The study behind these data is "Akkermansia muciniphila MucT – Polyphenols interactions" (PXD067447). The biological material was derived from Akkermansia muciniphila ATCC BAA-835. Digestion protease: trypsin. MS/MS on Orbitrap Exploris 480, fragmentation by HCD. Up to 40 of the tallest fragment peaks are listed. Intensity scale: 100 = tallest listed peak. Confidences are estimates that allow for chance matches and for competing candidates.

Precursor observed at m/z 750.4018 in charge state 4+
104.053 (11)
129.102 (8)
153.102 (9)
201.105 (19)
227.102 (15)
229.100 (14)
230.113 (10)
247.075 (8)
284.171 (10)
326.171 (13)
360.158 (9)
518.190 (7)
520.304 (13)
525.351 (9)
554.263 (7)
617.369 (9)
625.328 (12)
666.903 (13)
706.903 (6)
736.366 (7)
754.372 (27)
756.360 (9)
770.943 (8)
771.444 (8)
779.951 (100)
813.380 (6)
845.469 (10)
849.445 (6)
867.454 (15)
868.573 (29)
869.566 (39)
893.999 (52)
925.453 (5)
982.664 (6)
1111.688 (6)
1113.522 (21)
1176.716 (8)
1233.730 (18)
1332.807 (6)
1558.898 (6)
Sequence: TQAGPGLELMDVPMPEVGPNDVLIKIHK, probability 90%
Elemental formula: C133H220N34O40S2
Monoisotopic mass: 2997.5668 Da
Bonds covered: 13 of 27
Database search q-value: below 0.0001
Ion assignments: 104.053 is imm. M, 129.102 is y1-H2O, 201.105 is int(PM-CO), 227.102 is int(PE), 229.100 is int(PM), 230.113 is b2, 247.075 is int(MD), 284.171 is y2, 326.171 is int(PEV), 360.158 is int(LMD), 520.304 is y14+++, 525.351 is y4, 554.263 is int(PMPEV), 617.369 is y11++, 625.328 is b7, 666.903 is y12++, 736.366 is b8-H2O, 754.372 is b8, 770.943 is y14-H2O++, 771.444 is y14-NH3++, 779.951 is y14++, 845.469 is y15++, 849.445 is b9-H2O, 867.454 is b9, 893.999 is y16++, 1113.522 is b11, 1176.716 is y10, 1233.730 is y11, 1332.807 is y12, 1558.898 is y14